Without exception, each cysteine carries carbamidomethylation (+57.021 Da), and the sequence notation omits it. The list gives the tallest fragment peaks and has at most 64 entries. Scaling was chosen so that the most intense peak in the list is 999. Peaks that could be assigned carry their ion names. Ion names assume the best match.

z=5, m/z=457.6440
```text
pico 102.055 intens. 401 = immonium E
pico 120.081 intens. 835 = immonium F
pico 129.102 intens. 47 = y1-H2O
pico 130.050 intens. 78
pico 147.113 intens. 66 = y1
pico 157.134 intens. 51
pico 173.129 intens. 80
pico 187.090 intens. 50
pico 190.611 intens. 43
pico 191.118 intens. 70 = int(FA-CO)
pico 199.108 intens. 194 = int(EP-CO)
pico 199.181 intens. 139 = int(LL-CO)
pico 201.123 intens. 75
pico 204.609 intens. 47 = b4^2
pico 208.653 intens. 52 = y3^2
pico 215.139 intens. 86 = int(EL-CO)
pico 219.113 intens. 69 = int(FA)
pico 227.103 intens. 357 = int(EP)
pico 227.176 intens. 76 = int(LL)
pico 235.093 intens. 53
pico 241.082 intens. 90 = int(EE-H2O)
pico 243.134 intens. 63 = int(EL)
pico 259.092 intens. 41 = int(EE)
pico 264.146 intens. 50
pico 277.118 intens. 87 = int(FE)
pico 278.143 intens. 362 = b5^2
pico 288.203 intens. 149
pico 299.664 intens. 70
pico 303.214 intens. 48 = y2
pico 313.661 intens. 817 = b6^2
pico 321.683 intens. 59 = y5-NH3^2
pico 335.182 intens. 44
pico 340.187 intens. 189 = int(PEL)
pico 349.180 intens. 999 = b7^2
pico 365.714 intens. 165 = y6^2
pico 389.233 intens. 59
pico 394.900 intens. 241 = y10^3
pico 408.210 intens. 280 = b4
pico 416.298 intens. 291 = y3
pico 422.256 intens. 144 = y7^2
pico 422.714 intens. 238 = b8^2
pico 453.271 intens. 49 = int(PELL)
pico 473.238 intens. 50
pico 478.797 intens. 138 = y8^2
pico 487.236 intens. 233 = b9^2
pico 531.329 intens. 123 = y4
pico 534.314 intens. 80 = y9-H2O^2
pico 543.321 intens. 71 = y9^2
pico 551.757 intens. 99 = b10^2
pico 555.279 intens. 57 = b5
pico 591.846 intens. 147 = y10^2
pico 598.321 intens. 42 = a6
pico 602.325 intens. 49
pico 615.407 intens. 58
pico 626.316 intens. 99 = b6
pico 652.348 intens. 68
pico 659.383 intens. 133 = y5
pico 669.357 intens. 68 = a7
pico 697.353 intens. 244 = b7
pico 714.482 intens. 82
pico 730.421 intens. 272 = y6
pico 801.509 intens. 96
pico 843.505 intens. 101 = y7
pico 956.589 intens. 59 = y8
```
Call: RGGHFAAFEEPELLAQDIRK, 0.99
Modified residues: none
Error: +3.3 ppm
Share of listed intensity explained: 88%
Protein: Epoxide hydrolase 1 (EPHX1, P07099)
Protein positions: 428-447
Protein's organism: Homo sapiens
Residues whose order the peaks leave open: R1-H4

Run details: Sample source (organism): Homo sapiens. Experimental condition: method: Q Exactive, LC-MS/MS. Precursors were fragmented using HCD.